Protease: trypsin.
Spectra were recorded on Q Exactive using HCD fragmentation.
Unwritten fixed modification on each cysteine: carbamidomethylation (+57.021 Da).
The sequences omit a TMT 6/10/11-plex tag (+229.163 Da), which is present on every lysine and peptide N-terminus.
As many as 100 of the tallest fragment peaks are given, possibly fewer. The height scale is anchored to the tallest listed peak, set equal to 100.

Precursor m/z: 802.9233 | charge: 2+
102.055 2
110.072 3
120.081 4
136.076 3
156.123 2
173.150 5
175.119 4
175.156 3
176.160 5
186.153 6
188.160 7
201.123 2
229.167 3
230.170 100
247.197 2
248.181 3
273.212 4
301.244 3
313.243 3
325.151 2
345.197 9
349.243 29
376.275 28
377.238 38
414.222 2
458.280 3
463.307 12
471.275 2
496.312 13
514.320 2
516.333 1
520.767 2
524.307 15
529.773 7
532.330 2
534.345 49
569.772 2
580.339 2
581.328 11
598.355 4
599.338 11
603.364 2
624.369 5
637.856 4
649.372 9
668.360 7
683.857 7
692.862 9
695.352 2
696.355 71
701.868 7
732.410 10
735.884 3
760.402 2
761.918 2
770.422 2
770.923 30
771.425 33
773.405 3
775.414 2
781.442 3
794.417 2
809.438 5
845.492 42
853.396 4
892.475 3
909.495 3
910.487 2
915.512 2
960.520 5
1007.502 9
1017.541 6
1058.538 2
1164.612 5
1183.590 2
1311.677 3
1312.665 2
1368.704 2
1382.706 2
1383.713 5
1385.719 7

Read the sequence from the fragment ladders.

Precursor neutral mass is 1603.832 Da (m/z 802.9233, charge state 2+).

y fragments, read from the C-terminus, starting with one water and one proton (19.018):
y1 376.275: +357.257 = K(+229.16)
y2 463.307: +87.032 = S
y3 534.345: +71.038 = A
y4 649.372: +115.027 = D
y6 909.495: +260.123 = maybe L/I + M(+15.99), or P + Y; order not shown
Delta mass, final y ion to intact peptide (MH+): 695.34 = an open gap

The b-ion series, read from the N-terminus, with a start of 1.007 (one proton):
b1 377.238: +376.231 = F with the terminal +229.16
b2 524.307: +147.069 = F
b3 581.328: +57.021 = G
b4 696.355: +115.027 = tentatively D
b5 809.438: +113.083 = L/I

The complement of y 649.372 lies 147.04 from b 809.438: M(+15.99)

That gives FFG<115.027>LM(+15.99)DASK; these steps do not settle the rest. Any L could be I.

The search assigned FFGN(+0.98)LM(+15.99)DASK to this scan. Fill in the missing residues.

115.027 Da is N(+0.98), whose residues add up to 115.027.
The whole peptide comes to 1603.832 Da, against 1603.832 measured.

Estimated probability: 99%
Annotation: cleaved tag at 230.17, b4 at 696.36, y3 at 534.35, y6-CH4SO at 845.49, b1 at 377.24, prec-CH4SO²⁺ isotope at 771.43, prec-CH4SO²⁺ at 770.92, a1 at 349.24, y1 at 376.28, b2 at 524.31, a2 at 496.31, y2 at 463.31, b3 at 581.33, y5-CH4SO at 732.41, b7-CH4SO at 1007.50, y4 at 649.37, a4 at 668.36, y8-CH4SO at 1017.54, b5 at 809.44, y9-CH4SO at 1164.61, y7-CH4SO at 960.52, imm. F at 120.08, a5 at 781.44, b6-CH4SO at 892.48, y6 at 909.50, prec-NH3²⁺ at 794.42, y3-H2O at 516.33